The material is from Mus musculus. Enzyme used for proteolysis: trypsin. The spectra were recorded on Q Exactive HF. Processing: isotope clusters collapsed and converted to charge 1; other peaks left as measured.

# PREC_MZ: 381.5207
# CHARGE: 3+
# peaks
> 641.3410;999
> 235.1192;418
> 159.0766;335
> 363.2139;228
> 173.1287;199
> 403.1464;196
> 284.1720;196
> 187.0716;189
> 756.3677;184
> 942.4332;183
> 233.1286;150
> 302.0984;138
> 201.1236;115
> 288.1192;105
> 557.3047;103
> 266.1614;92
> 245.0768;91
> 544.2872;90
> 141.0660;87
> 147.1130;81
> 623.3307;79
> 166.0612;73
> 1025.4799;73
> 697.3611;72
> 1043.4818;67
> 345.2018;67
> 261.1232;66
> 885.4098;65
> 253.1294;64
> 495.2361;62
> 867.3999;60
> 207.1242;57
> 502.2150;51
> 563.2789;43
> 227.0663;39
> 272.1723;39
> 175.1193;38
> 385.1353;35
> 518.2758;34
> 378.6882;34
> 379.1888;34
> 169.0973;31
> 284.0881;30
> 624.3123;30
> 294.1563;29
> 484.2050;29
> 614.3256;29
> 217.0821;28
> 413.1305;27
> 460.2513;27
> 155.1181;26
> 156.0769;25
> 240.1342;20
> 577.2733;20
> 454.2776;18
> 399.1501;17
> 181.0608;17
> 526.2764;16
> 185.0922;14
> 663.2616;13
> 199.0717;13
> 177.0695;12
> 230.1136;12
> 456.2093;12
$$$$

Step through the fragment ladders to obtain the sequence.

The neutral mass of the precursor (m/z 381.5207, 3+) is 1141.540 Da.

With water plus a proton (19.018) as the starting point, the y ladder from the C-terminus reads:
y1 147.1130: +128.0952 = K
y2 284.1720: +137.0590 = H
y4 544.2872: +260.1152 = tentatively L/I + M(+15.99), or P + Y, order unknown
y5 641.3410: +97.0538 = P
y6 756.3677: +115.0267 = D
y7 885.4098: +129.0421 = E
y8 942.4332: +57.0234 = G
y9 1043.4818: +101.0486 = T
The gap from the last y ion to the whole peptide (MH+) is 99.07, which corresponds to V

b ions read from the N-terminal end; the starting point is a proton (1.007):
b2 201.1236: +200.1163 = tentatively L/I + S, or T + V, order unknown
b? 502.2150: +301.0914 = tentatively D + W, order unknown

Sequence with mass gaps: VTGEDP[260.1152 Da]HK.

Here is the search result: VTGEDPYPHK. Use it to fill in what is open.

The gap of 260.1152 is YP, calculated 260.116.
Whole peptide: calculated 1141.540 Da, measured 1141.540.

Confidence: 99%
Assignments: 147.11 (y1) | 284.17 (y2) | 544.29 (y4) | 641.34 (y5) | 756.37 (y6) | 378.69 (y6^2) | 885.41 (y7) | 942.43 (y8) | 1043.48 (y9) | 201.12 (b2) | 502.22 (b5) | 266.16 (y2-H2O) | 363.21 (y3-H2O) | 526.28 (y4-H2O) | 624.31 (y5-NH3) | 867.40 (y7-H2O) | 240.13 (b3-H2O) | 484.21 (b5-H2O) | 173.13 (a2) | 141.07 (internal TG-H2O) | 159.08 (internal TG) | 187.07 (internal GE) | 207.12 (internal PH-CO) | 217.08 (internal ED-CO) | 227.07 (internal ED-H2O) | 233.13 (internal PY-CO) | 235.12 (internal PH) | 245.08 (internal ED) | 261.12 (internal PY) | 284.09 (internal GED-H2O) | 288.12 (internal TGE) | 302.10 (internal GED) | 399.15 (internal GEDP) | 403.15 (internal TGED) | 495.24 (internal PYPH)